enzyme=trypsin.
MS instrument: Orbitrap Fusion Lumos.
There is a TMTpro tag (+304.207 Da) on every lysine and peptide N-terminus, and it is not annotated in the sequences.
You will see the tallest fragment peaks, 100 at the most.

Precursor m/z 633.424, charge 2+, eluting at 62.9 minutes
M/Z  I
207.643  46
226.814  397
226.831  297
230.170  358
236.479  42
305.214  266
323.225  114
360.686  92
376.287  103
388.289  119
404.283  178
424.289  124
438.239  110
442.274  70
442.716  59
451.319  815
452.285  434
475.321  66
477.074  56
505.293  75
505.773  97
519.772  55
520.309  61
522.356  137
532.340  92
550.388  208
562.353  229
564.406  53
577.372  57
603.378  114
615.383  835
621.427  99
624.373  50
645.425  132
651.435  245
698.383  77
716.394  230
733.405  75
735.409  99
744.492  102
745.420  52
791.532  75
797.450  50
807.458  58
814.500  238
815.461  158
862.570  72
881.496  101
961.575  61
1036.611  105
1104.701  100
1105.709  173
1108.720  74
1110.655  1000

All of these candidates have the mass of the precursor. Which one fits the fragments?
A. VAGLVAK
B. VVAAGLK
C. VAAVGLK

A, which is VAGLVAK. For the b and y ions, the match counts are 10 for A, 6 for B and 8 for C.

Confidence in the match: secure
Annotated peaks: 305.21 is whole tag, 376.29 is a1, 404.28 is b1, 451.32 is y1, 475.32 is b2, 522.36 is y2, 532.34 is b3, 621.43 is y3, 645.43 is b4, 744.49 is b5, 791.53 is y5, 862.57 is y6